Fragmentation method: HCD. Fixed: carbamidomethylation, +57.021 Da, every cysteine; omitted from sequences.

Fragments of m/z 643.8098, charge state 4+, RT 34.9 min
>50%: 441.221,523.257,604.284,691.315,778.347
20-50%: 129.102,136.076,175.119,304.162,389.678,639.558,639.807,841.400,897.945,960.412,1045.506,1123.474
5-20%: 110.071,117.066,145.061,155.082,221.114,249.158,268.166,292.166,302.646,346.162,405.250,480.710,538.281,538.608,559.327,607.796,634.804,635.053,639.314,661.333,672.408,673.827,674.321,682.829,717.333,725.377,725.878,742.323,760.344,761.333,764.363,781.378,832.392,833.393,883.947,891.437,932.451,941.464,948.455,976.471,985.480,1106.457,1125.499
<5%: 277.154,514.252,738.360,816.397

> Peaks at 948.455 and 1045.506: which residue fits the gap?
The spacing of 97.051 matches proline (P), whose residue mass is 97.053.

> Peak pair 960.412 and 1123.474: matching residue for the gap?
The separation is 163.062, consistent with tyrosine (Y) at residue mass 163.063.

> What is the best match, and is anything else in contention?
SGSQSNRNEYKLYPGLSSYHER
Assignment confidence: near certain

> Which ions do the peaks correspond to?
{"110.071": "imm(H)", "117.066": "a2", "136.076": "imm(Y)", "145.061": "b2", "155.082": "int(PG)", "175.119": "y1", "221.114": "y3^2", "249.158": "int(LY-CO)", "268.166": "int(PGL)", "277.154": "int(LY)", "292.166": "int(YK)", "302.646": "y4^2", "304.162": "y2", "346.162": "y5^2", "389.678": "y6^2", "405.250": "int(YKL)", "441.221": "y3", "480.710": "b9^2", "514.252": "y9-H2O^2", "523.257": "y9^2", "538.281": "y13^3", "604.284": "y4", "607.796": "y20^4", "639.314": "precursor-H2O^4", "639.558": "precursor-NH3^4", "639.807": "precursor-NH3^4 M+1", "661.333": "y11^2", "673.827": "b12-H2O^2", "674.321": "b12-NH3^2", "682.829": "b12^2", "691.315": "y5", "717.333": "b7", "725.377": "y12^2", "725.878": "y12^2 M+1", "738.360": "y18^3", "760.344": "y6-H2O", "764.363": "b13^2", "778.347": "y6", "832.392": "b15-H2O^2", "841.400": "b15^2", "891.437": "y7", "897.945": "b16^2", "932.451": "b17-H2O^2", "941.464": "b17^2", "948.455": "y8", "960.412": "b9", "1045.506": "y9", "1106.457": "b10-NH3", "1123.474": "b10"}